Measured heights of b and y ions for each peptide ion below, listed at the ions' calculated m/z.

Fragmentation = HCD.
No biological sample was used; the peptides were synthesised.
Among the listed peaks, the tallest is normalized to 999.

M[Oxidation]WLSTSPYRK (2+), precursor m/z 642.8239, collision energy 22
147.1128 80 y1
334.1220 676 b2
447.2061 680 b3
476.2665 50 y8²⁺
534.2381 104 b4
563.3300 243 y4
569.3062 51 y9²⁺
569.7711 125 b9²⁺
650.3621 240 y5
751.4097 277 y6
838.4418 999 y7
951.5258 661 y8
1137.6051 60 y9
1138.5350 54 b9

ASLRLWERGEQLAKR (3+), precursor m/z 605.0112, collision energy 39
159.0764 119 b2
175.1190 999 y1
244.1712 10 y4²⁺
271.1765 11 b5²⁺
303.2139 65 y2
374.2510 139 y3
401.2325 12 y7²⁺
428.2616 147 b4
479.2831 148 y8²⁺
487.3351 143 y4
506.7880 70 b8²⁺
535.2987 52 b9²⁺
541.3456 67 b5
543.8044 66 y9²⁺
599.8200 145 b10²⁺
615.3937 159 y5
636.8440 221 y10²⁺
663.8493 182 b11²⁺
693.3860 316 y11²⁺
720.3913 77 b12²⁺
727.4250 114 b6
744.4363 51 y6
755.9099 80 b13²⁺
801.4577 194 y7
819.9573 336 b14²⁺
856.4676 111 b7
1069.5901 42 b9

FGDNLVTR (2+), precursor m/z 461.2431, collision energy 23
175.1190 112 y1
205.0972 370 b2
244.6632 3 y4²⁺
276.1666 402 y2
301.6847 5 y5²⁺
320.1241 198 b3
359.1981 21 y6²⁺
375.2350 982 y3
387.7089 13 y7²⁺
434.1670 122 b4
488.3191 303 y4
547.2511 183 b5
602.3621 332 y5
646.3195 65 b6
717.3890 664 y6
747.3672 16 b7
774.4105 999 y7